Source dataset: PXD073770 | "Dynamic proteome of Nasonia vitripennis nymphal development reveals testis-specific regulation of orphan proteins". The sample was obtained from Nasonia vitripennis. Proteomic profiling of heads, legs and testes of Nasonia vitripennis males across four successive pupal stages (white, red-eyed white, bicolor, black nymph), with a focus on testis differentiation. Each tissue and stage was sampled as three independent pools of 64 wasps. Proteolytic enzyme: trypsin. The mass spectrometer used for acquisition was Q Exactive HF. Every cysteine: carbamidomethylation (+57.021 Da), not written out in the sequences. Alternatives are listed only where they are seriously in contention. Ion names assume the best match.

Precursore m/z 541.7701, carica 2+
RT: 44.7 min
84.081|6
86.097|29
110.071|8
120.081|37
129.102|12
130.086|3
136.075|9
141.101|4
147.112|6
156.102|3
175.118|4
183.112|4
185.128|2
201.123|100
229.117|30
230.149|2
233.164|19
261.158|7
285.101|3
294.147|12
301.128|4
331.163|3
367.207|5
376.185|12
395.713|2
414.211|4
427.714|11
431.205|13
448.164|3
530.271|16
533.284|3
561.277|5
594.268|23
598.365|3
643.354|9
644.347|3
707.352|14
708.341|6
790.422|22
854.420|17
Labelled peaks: 201.123 a2+, 120.081 imm F, 229.117 b2+, 86.097 imm L/I, 594.268 y4+, 790.422 y6-CH4SO+, 233.164 internal IF-CO, 854.420 y6+, 530.271 y4-CH4SO+, 707.352 y5+, 431.205 y3+, 294.147 y2+, 129.102 y1-H2O+, 376.185 b3+, 427.714 y6++, 643.354 y5-CH4SO+, 136.075 imm Y, 110.071 imm H, 261.158 internal IF, 84.081 imm K-NH3, 147.112 y1+, 367.207 y3-CH4SO+, 561.277 internal FIYH, 301.128 internal YH, 414.211 internal IYH, 130.086 y1-NH3+, 448.164 internal YHM[+15.9949], 285.101 internal HM[+15.9949], 230.149 y2-CH4SO+, 395.713 y6-CH4SO++
Interpretation: DIFIYHM[+15.9949]K (very strong, 99%)
Monoisotopic mass: 1081.5267 Da
Neutral mass: 1081.526 Da
Order taken from the database: D1-I2